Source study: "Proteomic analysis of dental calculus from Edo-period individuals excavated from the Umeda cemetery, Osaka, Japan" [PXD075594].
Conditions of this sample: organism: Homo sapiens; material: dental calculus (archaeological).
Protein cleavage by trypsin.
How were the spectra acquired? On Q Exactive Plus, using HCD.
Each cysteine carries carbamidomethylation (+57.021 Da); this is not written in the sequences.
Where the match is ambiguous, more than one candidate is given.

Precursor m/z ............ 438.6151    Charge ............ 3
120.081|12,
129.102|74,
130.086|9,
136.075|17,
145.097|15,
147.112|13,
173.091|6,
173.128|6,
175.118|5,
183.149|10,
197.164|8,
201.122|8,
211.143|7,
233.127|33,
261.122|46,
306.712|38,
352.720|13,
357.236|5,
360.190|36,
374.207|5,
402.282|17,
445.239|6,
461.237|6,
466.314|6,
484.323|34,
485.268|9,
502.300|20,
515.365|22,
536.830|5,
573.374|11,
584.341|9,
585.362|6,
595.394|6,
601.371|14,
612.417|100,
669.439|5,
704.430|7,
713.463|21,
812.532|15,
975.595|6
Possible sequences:
#1 KLPYVTPLVRK (confidence 99%)
Formula: C63H108N16O14
Calculated monoisotopic mass: 1312.8231 Da
Error: +0.3 ppm
Matched intensity: 82%
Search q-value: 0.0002
Order not shown by the fragments: K1-L2, V9-R10
Labelled peaks:
120.081|12 "n/a",
129.102|74 "y1-18",
130.086|9 "y1-17",
136.075|17 "imm. Y",
145.097|15 "n/a",
147.112|13 "y1",
173.091|6 "n/a",
173.128|6 "internal VT-28",
175.118|5 "n/a",
183.149|10 "internal LP-28",
197.164|8 "n/a",
201.122|8 "internal VT",
211.143|7 "internal LP",
233.127|33 "internal PY-28",
261.122|46 "internal PY",
306.712|38 "y5(2+)",
352.720|13 "n/a",
357.236|5 "y6(2+)",
360.190|36 "internal PYV",
374.207|5 "internal LPY",
402.282|17 "y3",
445.239|6 "n/a",
461.237|6 "internal PYVT",
466.314|6 "internal PLVR",
484.323|34 "n/a",
485.268|9 "n/a",
502.300|20 "b4",
515.365|22 "y4",
536.830|5 "y9(2+)",
573.374|11 "a5",
584.341|9 "b5-17",
585.362|6 "n/a",
595.394|6 "y5-17",
601.371|14 "b5",
612.417|100 "y5",
669.439|5 "n/a",
704.430|7 "n/a",
713.463|21 "y6",
812.532|15 "y7",
975.595|6 "y8"